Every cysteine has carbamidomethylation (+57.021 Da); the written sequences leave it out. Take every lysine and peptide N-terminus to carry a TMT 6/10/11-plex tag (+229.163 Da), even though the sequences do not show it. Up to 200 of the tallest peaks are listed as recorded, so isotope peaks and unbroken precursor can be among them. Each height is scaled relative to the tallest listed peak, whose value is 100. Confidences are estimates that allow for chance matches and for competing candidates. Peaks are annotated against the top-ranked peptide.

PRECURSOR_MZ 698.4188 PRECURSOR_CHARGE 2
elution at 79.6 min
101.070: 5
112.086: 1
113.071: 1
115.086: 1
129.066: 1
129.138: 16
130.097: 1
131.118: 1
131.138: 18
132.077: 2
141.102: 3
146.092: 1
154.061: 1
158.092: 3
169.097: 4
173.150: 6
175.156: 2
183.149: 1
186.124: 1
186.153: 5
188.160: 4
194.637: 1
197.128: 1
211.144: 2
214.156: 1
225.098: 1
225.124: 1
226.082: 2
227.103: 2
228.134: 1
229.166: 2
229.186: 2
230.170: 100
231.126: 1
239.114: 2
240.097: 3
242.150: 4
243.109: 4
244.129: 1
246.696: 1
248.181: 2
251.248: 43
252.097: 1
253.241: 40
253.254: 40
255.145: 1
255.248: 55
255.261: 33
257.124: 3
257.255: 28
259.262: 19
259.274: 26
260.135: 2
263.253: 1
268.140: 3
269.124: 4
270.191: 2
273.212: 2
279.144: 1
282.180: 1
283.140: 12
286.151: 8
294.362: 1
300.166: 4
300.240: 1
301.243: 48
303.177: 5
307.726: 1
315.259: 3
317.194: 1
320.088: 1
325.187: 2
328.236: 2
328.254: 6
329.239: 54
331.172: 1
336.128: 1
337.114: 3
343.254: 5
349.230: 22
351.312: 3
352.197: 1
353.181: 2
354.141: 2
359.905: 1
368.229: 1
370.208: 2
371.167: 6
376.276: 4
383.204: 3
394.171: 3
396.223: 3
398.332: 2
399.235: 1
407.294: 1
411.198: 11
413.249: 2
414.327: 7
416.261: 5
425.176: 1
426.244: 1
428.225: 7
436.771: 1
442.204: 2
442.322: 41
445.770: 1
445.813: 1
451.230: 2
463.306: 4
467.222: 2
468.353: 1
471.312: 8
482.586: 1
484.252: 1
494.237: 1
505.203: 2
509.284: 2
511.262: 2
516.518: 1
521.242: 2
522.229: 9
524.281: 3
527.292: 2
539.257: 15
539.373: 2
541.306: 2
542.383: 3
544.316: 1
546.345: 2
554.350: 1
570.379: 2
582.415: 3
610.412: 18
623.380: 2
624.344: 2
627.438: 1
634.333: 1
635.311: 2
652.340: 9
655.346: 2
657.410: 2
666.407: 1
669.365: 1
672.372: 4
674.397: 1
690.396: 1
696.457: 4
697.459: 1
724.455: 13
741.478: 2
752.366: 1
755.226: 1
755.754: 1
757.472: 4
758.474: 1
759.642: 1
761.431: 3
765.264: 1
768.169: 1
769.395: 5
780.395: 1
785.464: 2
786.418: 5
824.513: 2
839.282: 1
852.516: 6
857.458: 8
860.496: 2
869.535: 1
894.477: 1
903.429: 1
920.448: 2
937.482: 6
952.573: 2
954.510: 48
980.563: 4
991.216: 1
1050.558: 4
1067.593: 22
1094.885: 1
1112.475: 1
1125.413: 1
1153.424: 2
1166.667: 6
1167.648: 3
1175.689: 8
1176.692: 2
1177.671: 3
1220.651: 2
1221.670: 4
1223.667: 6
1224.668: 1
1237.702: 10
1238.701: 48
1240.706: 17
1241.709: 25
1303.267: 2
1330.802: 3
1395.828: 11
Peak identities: y2 +QR 303.177, y3 +I 416.261, y4 +Q 544.316, y5 +Q 672.372, y6 +N 786.418, y7 +A 857.458, y8 +P 954.510, y9 +L 1067.593, b1 +V 329.239, b2 +L 442.322, b3 +P 539.373, b4 +A 610.412, b5 +N 724.455, b6 +Q 852.516, b7 +Q 980.563, y1-NH3 158.092, y2-NH3 286.151, y3-NH3 399.235, y4-NH3 527.292, y5-NH3 655.346, y6-NH3 769.395, y8-NH3 937.482, y9-NH3 1050.558, a1 301.243, a2 414.327, a4 582.415, a5 696.457, a6 824.513, a7 952.573, precursor 1395.828, int LPA 282.180, int PAN 283.140, int QQI 370.208, int NQQ 371.167, int LPAN 396.223, int PANQ 411.198, int ANQQ 442.204, int NQQI 484.252, int PANQQ 539.257, int PANQQI 652.340, imm Q 101.070, imm R-NH3 112.086, intact tag 230.170, reporter ion 129.138, reporter ion 131.138, a5 13C 697.459
Hits:
  VLPANQQIQR 99%
Mods: only the fixed ones
Formula: C58[13C]4H107N18[15N]O17
Share of listed intensity explained: 44%
Backbone bonds with an ion: 8 of 9
Taxon: Mytilus galloprovincialis
Residues whose order the peaks leave open: Q9-R10

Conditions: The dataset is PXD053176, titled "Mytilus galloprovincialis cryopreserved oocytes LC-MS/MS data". This sample is of Mytilus galloprovincialis origin. Conditions of this sample: material: oocytes; multiplexed conditions: seawater control, DMSO 1.5 M, ethylene glycol 1.5 M, each cryoprotectant with flash freezing or monitored slow freezing; fraction: 7. Protease for the digest: trypsin. Measurements were performed with LTQ Orbitrap Elite as the instrument.